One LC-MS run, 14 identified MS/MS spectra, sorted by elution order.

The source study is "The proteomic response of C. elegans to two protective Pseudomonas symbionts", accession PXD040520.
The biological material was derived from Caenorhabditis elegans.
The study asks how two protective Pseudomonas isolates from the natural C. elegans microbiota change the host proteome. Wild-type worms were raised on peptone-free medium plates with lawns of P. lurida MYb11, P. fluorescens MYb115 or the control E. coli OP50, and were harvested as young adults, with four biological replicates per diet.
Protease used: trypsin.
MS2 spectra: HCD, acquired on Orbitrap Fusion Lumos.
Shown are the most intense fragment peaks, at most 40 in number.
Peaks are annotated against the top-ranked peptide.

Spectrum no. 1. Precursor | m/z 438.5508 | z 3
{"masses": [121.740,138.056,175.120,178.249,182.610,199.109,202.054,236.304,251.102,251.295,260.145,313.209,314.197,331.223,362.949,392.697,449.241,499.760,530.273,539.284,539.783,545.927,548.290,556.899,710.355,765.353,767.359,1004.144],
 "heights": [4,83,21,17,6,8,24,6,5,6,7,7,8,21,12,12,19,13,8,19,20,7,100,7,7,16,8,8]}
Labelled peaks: 175.120: y1 | 331.223: y2 | 392.697: y7(2+) | 449.241: y8(2+) | 499.760: y9(2+) | 548.290: y10(2+) | 530.273: b5 | 314.197: y2-NH3 | 767.359: y7-NH3 | 539.284: y10-H2O(2+) | 199.109: internal PT | 539.783: y10-H2O(2+) M+1
Peptide call: AM(+15.99)PTIGHGSDRR, confident, 99%
Chemical formula: C52H88N20O18S | Protein match: 60S ribosomal protein L32 (rpl-32, Q22716) | Residues: 53-64

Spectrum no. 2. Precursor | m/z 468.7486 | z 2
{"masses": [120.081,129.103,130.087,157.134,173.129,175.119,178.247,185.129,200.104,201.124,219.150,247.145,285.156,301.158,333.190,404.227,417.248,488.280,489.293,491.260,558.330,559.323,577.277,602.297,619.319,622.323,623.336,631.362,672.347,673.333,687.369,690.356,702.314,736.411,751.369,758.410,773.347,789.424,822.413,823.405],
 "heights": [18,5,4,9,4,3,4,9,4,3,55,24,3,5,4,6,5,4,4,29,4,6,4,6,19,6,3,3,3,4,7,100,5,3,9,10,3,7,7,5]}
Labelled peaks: 175.119: y1 | 333.190: y3 | 404.227: y4 | 491.260: y5 | 619.319: y6 | 690.356: y7 | 789.424: y8 | 247.145: b2 | 602.297: y6-NH3 | 301.158: y6-H2O(2+) | 672.347: y7-H2O | 673.333: y7-NH3 | 219.150: a2 | 200.104: internal AQ | 120.081: immonium F
Peptide call: FVAQSATGR, confident, 99%
Chemical formula: C40H65N13O13 | Protein match: Nicotinic receptor-associated protein 4 (nra-4, H2KYE0) | Residues: 301-309

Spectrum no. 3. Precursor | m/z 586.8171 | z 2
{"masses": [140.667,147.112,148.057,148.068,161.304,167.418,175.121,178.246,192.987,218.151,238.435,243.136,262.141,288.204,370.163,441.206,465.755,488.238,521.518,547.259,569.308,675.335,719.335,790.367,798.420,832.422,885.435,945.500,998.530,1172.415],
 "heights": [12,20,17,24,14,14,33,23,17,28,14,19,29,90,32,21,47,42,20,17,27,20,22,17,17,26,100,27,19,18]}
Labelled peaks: 175.121: y1 | 288.204: y2 | 675.335: y5 | 465.755: y7(2+) | 243.136: b2 | 885.435: b7 | 998.530: b8
Peptide call: LERVEEELR, fairly confident, 90%
Chemical formula: C49H85N15O18 | Protein match: Tropomyosin isoforms a/b/d/f (lev-11, Q22866) | Residues: 36-44

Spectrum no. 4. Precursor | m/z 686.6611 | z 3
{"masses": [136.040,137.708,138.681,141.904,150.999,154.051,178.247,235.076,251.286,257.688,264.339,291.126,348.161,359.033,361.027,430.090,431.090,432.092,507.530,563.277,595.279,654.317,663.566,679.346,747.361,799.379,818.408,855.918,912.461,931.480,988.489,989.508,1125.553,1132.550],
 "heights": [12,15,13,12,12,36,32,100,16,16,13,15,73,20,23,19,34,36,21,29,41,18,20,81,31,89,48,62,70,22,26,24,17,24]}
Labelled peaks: 679.346: y6 | 988.489: y9 | 1125.553: y10 | 563.277: y10(2+) | 799.379: y15(2+) | 855.918: y16(2+) | 912.461: y17(2+) | 235.076: b2 | 348.161: b3 | 654.317: y12-NH3(2+)
Peptide call: SM(+15.99)LISADQAHATHPNYSAK, fairly confident, 90%
Chemical formula: C87H136N26O30S | Protein match: Aspartyl aminopeptidase (dnpp-1, Q19087) | Residues: 337-355

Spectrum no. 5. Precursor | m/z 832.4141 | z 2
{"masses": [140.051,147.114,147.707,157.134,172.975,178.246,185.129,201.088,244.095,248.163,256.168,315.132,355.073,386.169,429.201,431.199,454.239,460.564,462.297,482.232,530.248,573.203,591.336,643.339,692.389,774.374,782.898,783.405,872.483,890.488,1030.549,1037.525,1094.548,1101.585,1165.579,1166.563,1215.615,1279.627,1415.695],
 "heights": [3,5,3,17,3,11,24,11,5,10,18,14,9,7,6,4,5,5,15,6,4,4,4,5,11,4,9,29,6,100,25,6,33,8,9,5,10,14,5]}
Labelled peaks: 147.114: y1 | 248.163: y2 | 462.297: y4 | 591.336: y5 | 692.389: y6 | 890.488: y8 | 1037.525: y9 | 1094.548: y10 | 1165.579: y11 | 1279.627: y12 | 185.129: b2 | 256.168: b3 | 872.483: y8-H2O | 1030.549: y10-CH4SO | 1101.585: y11-CH4SO | 482.232: b5-NH3 | 157.134: a2 | 201.088: internal AE | 244.095: internal EN | 315.132: internal AEN | 386.169: internal AENA | 429.201: internal PTTE | 530.248: internal PTTET
Peptide call: AIAENAGM(+15.99)PTTETLTK, confident, 99%
Chemical formula: C69H118N18O27S | Protein match: T-complex protein 1 subunit theta (cct-8, Q9N358) | Residues: 451-466

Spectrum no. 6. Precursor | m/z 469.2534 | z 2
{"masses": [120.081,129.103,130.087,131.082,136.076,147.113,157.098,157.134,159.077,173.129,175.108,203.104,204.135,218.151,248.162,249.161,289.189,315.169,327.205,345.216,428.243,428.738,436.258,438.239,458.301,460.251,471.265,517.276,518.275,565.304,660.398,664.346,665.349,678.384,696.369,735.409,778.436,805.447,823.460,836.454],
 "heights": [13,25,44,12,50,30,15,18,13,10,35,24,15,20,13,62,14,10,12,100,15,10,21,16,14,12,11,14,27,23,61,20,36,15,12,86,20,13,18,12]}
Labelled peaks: 147.113: y1 | 218.151: y2 | 289.189: y3 | 436.258: y4 | 565.304: y5 | 678.384: y6 | 735.409: y7 | 836.454: y8 | 203.104: b2 | 129.103: y1-H2O | 130.087: y1-NH3 | 175.108: a2 | 460.251: prec-H2O(2+) | 120.081: immonium F
Peptide call: TTGLEFAAK, confident, 99%
Chemical formula: C42H68N10O14 | Protein match: Calcium/calmodulin-dependent protein kinase type II (unc-43, O62305) | Residues: 33-41

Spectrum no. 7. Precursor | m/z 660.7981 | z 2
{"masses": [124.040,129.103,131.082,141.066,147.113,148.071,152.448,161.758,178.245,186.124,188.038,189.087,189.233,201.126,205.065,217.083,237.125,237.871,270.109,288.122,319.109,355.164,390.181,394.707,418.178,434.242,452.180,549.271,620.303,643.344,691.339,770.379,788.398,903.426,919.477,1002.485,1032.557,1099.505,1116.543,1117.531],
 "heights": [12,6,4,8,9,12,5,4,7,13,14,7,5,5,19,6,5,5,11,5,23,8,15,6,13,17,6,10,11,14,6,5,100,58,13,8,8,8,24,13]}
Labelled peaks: 147.113: y1 | 434.242: y3 | 549.271: y4 | 620.303: y5 | 691.339: y6 | 788.398: y7 | 394.707: y7(2+) | 903.426: y8 | 1002.485: y9 | 1116.543: y10 | 205.065: b2 | 319.109: b3 | 418.178: b4 | 129.103: y1-H2O | 770.379: y7-H2O | 1099.505: y10-NH3 | 141.066: b2-CH4SO | 390.181: a4 | 355.164: internal DPAA
Peptide call: GM(+15.99)NVDPAADWTK, confident, 99%
Chemical formula: C56H85N15O20S | Protein match: 26S rRNA (cytosine-C(5))-methyltransferase nsun-1 (nsun-1, Q9TYV5) | Residues: 253-264

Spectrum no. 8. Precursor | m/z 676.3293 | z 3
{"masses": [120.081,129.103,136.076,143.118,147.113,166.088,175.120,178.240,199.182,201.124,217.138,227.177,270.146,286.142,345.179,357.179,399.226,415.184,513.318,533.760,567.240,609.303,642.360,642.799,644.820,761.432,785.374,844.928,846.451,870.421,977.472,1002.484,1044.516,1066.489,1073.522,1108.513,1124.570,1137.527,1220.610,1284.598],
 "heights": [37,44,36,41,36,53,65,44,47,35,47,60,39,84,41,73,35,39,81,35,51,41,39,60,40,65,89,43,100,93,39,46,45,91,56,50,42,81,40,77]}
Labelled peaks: 147.113: y1 | 1066.489: y9 | 1137.527: y10 | 1284.598: y11 | 642.799: y11(2+) | 785.374: y14(2+) | 870.421: y16(2+) | 345.179: b4 | 129.103: y1-H2O | 1002.484: y9-CH4SO | 1073.522: y10-CH4SO | 270.146: b3-H2O | 286.142: internal GID | 357.179: internal GIDA | 399.226: internal LGID | 120.081: immonium F
Peptide call: SSLGIDAVFAGTNDM(+15.99)KEQK, fairly confident, 90%
Chemical formula: C85H139N23O32S | Protein match: T-complex protein 1 subunit epsilon (cct-5, P47209) | Residues: 486-504

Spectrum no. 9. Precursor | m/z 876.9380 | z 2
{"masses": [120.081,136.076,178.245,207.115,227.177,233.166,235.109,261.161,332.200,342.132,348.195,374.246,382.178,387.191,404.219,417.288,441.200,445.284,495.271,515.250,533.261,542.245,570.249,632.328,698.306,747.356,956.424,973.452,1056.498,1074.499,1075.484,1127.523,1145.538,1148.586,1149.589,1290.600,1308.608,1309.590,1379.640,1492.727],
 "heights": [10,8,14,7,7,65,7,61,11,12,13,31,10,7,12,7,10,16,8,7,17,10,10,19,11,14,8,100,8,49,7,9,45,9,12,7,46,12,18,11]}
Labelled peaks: 404.219: y3 | 533.261: y4 | 632.328: y5 | 747.356: y6 | 973.452: y8 | 1074.499: y9 | 1145.538: y10 | 1308.608: y11 | 1379.640: y12 | 1492.727: y13 | 261.161: b2 | 374.246: b3 | 445.284: b4 | 387.191: y3-NH3 | 515.250: y4-H2O | 956.424: y8-NH3 | 1056.498: y9-H2O | 1127.523: y10-H2O | 1290.600: y11-H2O | 233.166: a2 | 417.288: a4 | 207.115: internal AY-CO | 227.177: internal IL | 235.109: internal AY | 342.132: internal PED | 348.195: internal LAY | 441.200: internal PEDV | 698.306: internal PEDVEQ | 120.081: immonium F | 136.076: immonium Y
Peptide call: FILAYATPEDVEQEK, confident, 99%
Chemical formula: C80H121N17O27 | Protein match: Ground-like domain-containing protein (grd-6, A0A3P6MY87) | Residues: 568-582

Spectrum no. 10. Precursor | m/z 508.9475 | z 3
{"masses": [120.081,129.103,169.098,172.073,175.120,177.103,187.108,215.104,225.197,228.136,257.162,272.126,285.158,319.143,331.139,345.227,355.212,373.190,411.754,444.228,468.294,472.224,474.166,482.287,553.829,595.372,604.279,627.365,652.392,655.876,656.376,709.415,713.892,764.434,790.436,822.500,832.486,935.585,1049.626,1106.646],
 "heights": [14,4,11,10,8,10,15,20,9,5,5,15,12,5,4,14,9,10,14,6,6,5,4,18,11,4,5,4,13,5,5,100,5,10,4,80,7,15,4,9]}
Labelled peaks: 175.120: y1 | 345.227: y3 | 482.287: y4 | 595.372: y5 | 652.392: y6 | 709.415: y7 | 355.212: y7(2+) | 822.500: y8 | 411.754: y8(2+) | 935.585: y9 | 468.294: y9(2+) | 1049.626: y10 | 1106.646: y11 | 553.829: y11(2+) | 627.365: y12(2+) | 655.876: y13(2+) | 215.104: b2 | 272.126: b3 | 187.108: a2 | 172.073: internal GN | 228.136: internal NI | 285.158: internal GNI | 319.143: internal FGN | 120.081: immonium F | 656.376: y13(2+) M+1
Peptide call: VDGFGNILGGIHGLR, confident, 99%
Chemical formula: C68H109N21O19 | Protein match: Cytosolic purine 5'-nucleotidase (ntfc-1, Q95X21) | Residues: 93-107

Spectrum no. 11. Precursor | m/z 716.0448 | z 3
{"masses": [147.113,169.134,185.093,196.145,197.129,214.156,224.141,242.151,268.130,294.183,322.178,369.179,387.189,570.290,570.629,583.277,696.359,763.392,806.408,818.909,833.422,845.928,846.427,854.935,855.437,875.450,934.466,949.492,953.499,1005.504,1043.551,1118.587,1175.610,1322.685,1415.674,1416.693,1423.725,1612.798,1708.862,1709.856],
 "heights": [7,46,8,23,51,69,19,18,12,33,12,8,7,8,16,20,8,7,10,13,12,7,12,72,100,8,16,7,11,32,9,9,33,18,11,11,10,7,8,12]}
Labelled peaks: 147.113: y1 | 294.183: y2 | 583.277: y5 | 696.359: y6 | 833.422: y7 | 934.466: y8 | 1005.504: y9 | 1118.587: y10 | 1175.610: y11 | 1322.685: y12 | 1423.725: y13 | 806.408: y15(2+) | 1708.862: y16 | 854.935: y16(2+) | 242.151: b2 | 845.928: y16-H2O(2+) | 846.427: y16-NH3(2+) | 224.141: b2-H2O | 322.178: b3-NH3 | 214.156: a2 | 169.134: internal PV-CO | 185.093: internal PS | 197.129: internal PV | 387.189: internal PSTT | 855.437: y16(2+) M+1 | 1709.856: y16 M+1
Peptide call: QLPVPSTTFGIATHISSDFK, confident, 99%
Chemical formula: C98H152N24O30

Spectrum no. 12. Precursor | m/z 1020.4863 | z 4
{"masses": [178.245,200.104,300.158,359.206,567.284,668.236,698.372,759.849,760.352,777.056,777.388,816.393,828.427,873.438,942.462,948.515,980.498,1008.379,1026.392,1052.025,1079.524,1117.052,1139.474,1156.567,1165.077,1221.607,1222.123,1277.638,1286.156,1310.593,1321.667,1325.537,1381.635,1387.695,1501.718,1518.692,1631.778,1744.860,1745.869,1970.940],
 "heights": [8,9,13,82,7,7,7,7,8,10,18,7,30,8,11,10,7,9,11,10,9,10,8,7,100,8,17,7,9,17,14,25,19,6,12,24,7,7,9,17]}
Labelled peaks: 359.206: y3 | 828.427: y8 | 942.462: y9 | 1079.524: y10 | 1310.593: y12 | 1381.635: y13 | 1518.692: y14 | 759.849: y14(2+) | 1631.778: y15 | 816.393: y15(2+) | 1744.860: y16 | 1052.025: y20(2+) | 1165.077: y22(2+) | 777.056: y22(3+) | 1221.607: y23(2+) | 668.236: b6 | 1026.392: b10 | 1139.474: b11 | 1325.537: b13 | 1156.567: y22-NH3(2+) | 1008.379: b10-H2O | 200.104: internal AQ | 300.158: internal LAD | 760.352: y14(2+) M+1 | 777.388: y22(3+) M+1 | 1745.869: y16 M+1
Peptide call: STC(+57.02)GFDETGALADIAQIPEGSTILLHAC(+57.02)AHNPTGVDPSR, fairly confident, 90%
Chemical formula: C172H272N50O61S2 | Protein match: Aspartate aminotransferase (got-2.2, Q17994) | Residues: 169-207

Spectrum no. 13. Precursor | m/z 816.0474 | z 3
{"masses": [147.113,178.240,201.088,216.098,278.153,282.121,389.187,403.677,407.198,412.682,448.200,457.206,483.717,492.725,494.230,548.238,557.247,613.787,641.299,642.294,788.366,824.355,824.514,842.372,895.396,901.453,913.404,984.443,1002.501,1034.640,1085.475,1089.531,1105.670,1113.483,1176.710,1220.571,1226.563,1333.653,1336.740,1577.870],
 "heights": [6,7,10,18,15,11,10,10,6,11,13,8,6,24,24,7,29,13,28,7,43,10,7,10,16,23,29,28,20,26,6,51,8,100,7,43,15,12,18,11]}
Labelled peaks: 147.113: y1 | 278.153: y2 | 407.198: y3 | 494.230: y4 | 641.299: y5 | 788.366: y6 | 901.453: y7 | 1002.501: y8 | 1089.531: y9 | 1220.571: y10 | 1333.653: y11 | 282.121: b3 | 842.372: b9 | 913.404: b10 | 457.206: b10(2+) | 984.443: b11 | 492.725: b11(2+) | 1113.483: b12 | 557.247: b12(2+) | 1226.563: b13 | 613.787: b13(2+) | 389.187: y3-H2O | 824.355: b9-H2O | 412.682: b9-H2O(2+) | 895.396: b10-H2O | 448.200: b10-H2O(2+) | 483.717: b11-H2O(2+) | 548.238: b12-H2O(2+) | 201.088: internal AE
Peptide call: SGHPTSSTSAAEIMSTLFFSEMK, confident, 99%
Chemical formula: C105H164N26O37S2 | Protein match: transketolase (tkt-1, O17759) | Residues: 31-53
Apparently also in the isolation window: SQVESGGLIGAIC(+57.02)AAPIALLSHGVK (3+), giving 216.098: b2 | 1034.640: y10 | 1105.670: y11 | 1176.710: y12 | 1336.740: y13

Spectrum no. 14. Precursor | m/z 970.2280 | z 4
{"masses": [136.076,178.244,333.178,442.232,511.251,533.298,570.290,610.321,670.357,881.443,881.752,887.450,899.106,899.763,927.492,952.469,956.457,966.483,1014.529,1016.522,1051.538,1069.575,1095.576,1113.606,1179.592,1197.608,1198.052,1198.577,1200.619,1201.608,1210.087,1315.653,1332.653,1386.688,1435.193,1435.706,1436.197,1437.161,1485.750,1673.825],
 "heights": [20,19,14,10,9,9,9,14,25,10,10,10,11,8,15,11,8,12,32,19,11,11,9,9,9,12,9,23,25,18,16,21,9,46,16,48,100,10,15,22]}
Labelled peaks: 333.178: y3 | 533.298: y5 | 670.357: y6 | 927.492: y9 | 1014.529: y10 | 1113.606: y11 | 1200.619: y12 | 1315.653: y13 | 1386.688: y14 | 1485.750: y15 | 1673.825: y17 | 1016.522: y21(2+) | 1210.087: y25(2+) | 442.232: b5 | 1197.608: b13 | 1095.576: y11-H2O | 1332.653: y27-NH3(2+) | 511.251: b6-H2O | 610.321: b7-H2O | 881.443: b10-H2O | 952.469: b11-H2O | 1051.538: b12-H2O | 1179.592: b13-H2O | 136.076: immonium Y
Peptide call: LEGAASVVGDAVQYVNDSATSAVSTVADSVSSAVHTVGEK, fairly confident, 90%
Chemical formula: C163H265N45O64 | Protein match: Plant Late Embryo Abundant (LEA) related (lea-1, H2FLL1) | Residues: 1199-1238